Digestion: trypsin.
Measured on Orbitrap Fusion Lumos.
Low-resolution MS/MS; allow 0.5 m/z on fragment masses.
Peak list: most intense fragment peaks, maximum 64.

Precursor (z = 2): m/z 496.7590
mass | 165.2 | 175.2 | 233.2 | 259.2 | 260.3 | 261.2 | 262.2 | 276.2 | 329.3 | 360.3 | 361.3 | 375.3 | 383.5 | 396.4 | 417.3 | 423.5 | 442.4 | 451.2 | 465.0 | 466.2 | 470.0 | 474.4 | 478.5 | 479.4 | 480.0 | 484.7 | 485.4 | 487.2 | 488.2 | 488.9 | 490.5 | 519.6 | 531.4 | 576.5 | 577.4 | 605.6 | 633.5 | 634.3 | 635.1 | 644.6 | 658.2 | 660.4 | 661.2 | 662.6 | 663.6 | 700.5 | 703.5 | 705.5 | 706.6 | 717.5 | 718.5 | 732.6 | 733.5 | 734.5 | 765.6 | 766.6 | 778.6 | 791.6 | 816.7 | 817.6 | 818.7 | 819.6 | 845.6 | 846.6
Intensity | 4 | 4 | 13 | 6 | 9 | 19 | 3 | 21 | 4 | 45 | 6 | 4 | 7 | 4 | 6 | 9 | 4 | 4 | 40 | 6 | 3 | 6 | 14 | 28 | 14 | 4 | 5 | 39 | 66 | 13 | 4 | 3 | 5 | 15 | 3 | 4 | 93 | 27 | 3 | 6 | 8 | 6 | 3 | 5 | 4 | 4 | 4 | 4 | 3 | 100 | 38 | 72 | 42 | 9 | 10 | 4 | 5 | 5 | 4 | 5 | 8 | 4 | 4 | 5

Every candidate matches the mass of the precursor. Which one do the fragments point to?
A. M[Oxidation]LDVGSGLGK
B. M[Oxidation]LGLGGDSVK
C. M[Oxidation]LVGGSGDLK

M[Oxidation]LVGGSGDLK (C). Matching the b and y ions to the spectrum gives 6 for A, 7 for B and 13 for C.

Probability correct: 99%
Identified fragments:
ion	m/z
y2	260.3
y3	375.3
y6	576.5
y7	633.5
y8	732.6
y9	845.6
y9(2+)	423.5
b2	261.2
b3	360.3
b4	417.3
b5	474.4
b9	846.6
a2	233.2
a8	705.5
precursor-H2O(2+)	488.2
b3+i	361.3
y6+i	577.4
y7+i	634.3